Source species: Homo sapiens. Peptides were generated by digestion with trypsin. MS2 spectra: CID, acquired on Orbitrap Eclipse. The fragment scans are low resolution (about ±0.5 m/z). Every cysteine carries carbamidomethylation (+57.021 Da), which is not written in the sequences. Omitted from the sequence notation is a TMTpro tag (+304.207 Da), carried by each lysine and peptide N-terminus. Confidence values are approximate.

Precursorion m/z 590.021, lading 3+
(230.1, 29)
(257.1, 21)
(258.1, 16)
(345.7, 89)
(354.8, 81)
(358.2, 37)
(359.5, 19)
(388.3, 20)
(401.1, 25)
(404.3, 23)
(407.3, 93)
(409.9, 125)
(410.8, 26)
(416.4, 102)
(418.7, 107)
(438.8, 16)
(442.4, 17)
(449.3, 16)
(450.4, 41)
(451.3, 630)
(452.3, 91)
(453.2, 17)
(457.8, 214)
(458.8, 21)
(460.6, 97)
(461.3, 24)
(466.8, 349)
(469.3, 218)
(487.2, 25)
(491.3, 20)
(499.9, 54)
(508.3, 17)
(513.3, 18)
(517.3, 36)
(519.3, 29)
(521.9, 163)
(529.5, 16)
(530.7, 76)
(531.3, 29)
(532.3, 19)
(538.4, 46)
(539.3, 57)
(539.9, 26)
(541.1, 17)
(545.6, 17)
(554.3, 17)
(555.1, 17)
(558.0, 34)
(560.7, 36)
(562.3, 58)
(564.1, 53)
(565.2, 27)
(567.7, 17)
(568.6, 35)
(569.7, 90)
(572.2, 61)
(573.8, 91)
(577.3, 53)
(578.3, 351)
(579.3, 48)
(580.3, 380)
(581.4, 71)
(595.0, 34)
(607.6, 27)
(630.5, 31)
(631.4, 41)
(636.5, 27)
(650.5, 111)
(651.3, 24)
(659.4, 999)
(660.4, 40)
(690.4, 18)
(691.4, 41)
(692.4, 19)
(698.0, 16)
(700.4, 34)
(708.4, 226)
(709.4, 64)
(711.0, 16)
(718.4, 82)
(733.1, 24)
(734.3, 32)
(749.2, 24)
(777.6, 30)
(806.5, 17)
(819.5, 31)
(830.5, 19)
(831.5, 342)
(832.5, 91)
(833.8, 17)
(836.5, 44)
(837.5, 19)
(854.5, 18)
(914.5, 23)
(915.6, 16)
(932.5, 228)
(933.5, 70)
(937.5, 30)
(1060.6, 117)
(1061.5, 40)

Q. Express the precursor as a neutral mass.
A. That works out to 1767.041 Da: (m/z − 1.00728) × 3.

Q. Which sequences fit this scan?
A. VLNSLTQQEK
Chance of being right: 99%

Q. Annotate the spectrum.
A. 451.3 y1+; 580.3 y2+; 708.4 y3+; 354.8 y3++; 836.5 y4+; 418.7 y4++; 937.5 y5+; 469.3 y5++; 569.7 y7++; 404.3 b1+; 517.3 b2+; 631.4 b3+; 718.4 b4+; 831.5 b5+; 416.4 b5++; 932.5 b6+; 466.8 b6++; 1060.6 b7+; 659.4 b9++; 562.3 y2-H2O+; 691.4 y3-NH3+; 700.4 b4-H2O+; 407.3 b5-H2O++; 457.8 b6-H2O++; 521.9 b7-H2O++; 650.5 b9-H2O++; 452.3 y1+ isotope; 581.4 y2+ isotope; 692.4 y3-NH3+ isotope; 709.4 y3+ isotope; 832.5 b5+ isotope; 837.5 y4+ isotope; 933.5 b6+ isotope; 1061.5 b7+ isotope

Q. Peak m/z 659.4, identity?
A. The peak at m/z 659.4 is assigned to b9++, which represents the first 9 residues (VLNSLTQQE), charge 2+.